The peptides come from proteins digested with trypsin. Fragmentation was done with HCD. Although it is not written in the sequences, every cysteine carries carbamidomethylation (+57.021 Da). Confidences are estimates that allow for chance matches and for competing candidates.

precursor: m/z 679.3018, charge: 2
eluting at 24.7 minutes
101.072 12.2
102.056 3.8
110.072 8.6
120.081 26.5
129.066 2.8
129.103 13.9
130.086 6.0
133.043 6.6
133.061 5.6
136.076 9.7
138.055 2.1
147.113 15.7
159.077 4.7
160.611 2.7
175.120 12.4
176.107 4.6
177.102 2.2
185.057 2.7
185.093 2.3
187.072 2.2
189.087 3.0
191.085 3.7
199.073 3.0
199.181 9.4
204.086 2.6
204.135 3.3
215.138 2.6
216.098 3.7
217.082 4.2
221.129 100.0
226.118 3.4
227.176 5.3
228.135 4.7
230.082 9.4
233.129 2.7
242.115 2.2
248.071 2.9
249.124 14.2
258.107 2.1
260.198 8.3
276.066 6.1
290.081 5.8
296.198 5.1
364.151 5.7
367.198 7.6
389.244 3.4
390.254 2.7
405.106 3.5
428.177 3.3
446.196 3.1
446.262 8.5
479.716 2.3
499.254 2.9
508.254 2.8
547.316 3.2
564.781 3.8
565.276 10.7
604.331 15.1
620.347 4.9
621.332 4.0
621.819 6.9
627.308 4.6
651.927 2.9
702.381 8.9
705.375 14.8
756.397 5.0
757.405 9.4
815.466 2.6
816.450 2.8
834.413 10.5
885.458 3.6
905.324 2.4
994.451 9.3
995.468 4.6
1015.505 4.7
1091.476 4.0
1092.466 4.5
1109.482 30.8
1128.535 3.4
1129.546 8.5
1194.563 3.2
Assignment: TFDCETGTGEIK (high)
Modifications: only the fixed ones | Molecular formula: C56H88N14O23S | Calculated monoisotopic mass: 1356.5867 Da | Cleavages seen: 10 of 11 | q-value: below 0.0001
Peak labels: 102.06 (E immonium); 120.08 (F immonium); 129.10 (y1-H2O); 130.09 (y1-NH3); 133.04 (C(cam) immonium); 147.11 (y1); 159.08 (int TG); 187.07 (int GE); 216.10 (int GTG); 221.13 (a2); 248.07 (int DC-CO); 249.12 (b2); 260.20 (y2); 276.07 (int DC); 290.08 (int CE); 364.15 (b3); 389.24 (y3); 405.11 (int DCE); 446.26 (y4); 547.32 (y5); 604.33 (y6); 705.38 (y7); 834.41 (y8); 994.45 (y9); 1091.48 (y10-H2O); 1092.47 (y10-NH3); 1109.48 (y10)